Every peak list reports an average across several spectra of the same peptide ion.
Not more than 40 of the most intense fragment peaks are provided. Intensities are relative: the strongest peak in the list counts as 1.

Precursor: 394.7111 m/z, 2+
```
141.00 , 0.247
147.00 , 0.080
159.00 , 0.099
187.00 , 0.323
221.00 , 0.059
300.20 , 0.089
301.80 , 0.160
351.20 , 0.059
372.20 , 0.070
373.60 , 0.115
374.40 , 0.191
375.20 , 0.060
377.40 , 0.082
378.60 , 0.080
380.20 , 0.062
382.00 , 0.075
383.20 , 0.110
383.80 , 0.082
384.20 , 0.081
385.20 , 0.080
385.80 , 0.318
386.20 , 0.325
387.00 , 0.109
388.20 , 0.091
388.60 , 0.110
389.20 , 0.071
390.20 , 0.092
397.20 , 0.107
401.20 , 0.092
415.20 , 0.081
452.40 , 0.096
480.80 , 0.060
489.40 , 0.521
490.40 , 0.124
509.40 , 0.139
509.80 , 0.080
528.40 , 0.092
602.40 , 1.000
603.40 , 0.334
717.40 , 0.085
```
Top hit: ADIDLNK
Probability: 99%
Elemental formula: C33H57N9O13
Share of listed intensity explained: 60%
Bonds covered: 6 of 6
Residues the ladder does not order: none
Ions assigned:
```
141.00 , 0.247 (unknown)
147.00 , 0.080 (y1)
159.00 , 0.099 (a2)
187.00 , 0.323 (b2)
221.00 , 0.059 (unknown)
300.20 , 0.089 (b3)
301.80 , 0.160 (y5++)
351.20 , 0.059 (unknown)
372.20 , 0.070 (unknown)
373.60 , 0.115 (unknown)
374.40 , 0.191 (y3)
375.20 , 0.060 (y3 isotope)
377.40 , 0.082 (unknown)
378.60 , 0.080 (unknown)
380.20 , 0.062 (unknown)
382.00 , 0.075 (unknown)
383.20 , 0.110 (unknown)
383.80 , 0.082 (unknown)
384.20 , 0.081 (unknown)
385.20 , 0.080 (unknown)
385.80 , 0.318 (unknown)
386.20 , 0.325 (p-H2O++)
387.00 , 0.109 (unknown)
388.20 , 0.091 (unknown)
388.60 , 0.110 (unknown)
389.20 , 0.071 (unknown)
390.20 , 0.092 (unknown)
397.20 , 0.107 (b4-H2O)
401.20 , 0.092 (unknown)
415.20 , 0.081 (b4)
452.40 , 0.096 (unknown)
480.80 , 0.060 (unknown)
489.40 , 0.521 (y4)
490.40 , 0.124 (y4 isotope)
509.40 , 0.139 (unknown)
509.80 , 0.080 (unknown)
528.40 , 0.092 (b5)
602.40 , 1.000 (y5)
603.40 , 0.334 (y5 isotope)
717.40 , 0.085 (y6)
```

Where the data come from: The sample derives from Danio rerio. Frag. method: CID. Fragment masses are of low resolution, good to about 0.5 m/z.